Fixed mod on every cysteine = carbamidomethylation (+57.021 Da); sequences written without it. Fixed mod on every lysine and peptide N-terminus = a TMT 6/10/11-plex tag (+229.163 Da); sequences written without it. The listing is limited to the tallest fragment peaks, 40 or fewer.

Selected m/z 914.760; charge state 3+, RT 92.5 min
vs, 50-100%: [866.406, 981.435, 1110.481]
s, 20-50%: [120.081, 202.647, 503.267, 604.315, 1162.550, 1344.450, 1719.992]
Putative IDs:
1. SADTFDDELNSGVGNEVQSMLER, high
Molecular formula: C110[13C]4H181N30[15N]O45S; Calculated monoisotopic mass: 2741.2653 Da; Share of listed intensity explained: 84%; Backbone bonds with an ion: 6 of 22; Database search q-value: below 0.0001; Taxon: Danio rerio; Order taken from the database: S1-D3, F5-D6, L9-V13, G14-R23
Peak assignments:
  1162.550 y10+
  503.267 b3+
  604.315 b4+
  866.406 b6+
  981.435 b7+
  1110.481 b8+
  120.081 imm. F

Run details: Sample from Danio rerio. Experimental condition: material: testis; time: 21 days exposure. Digestion enzyme: trypsin. Note that the instrument was Q Exactive.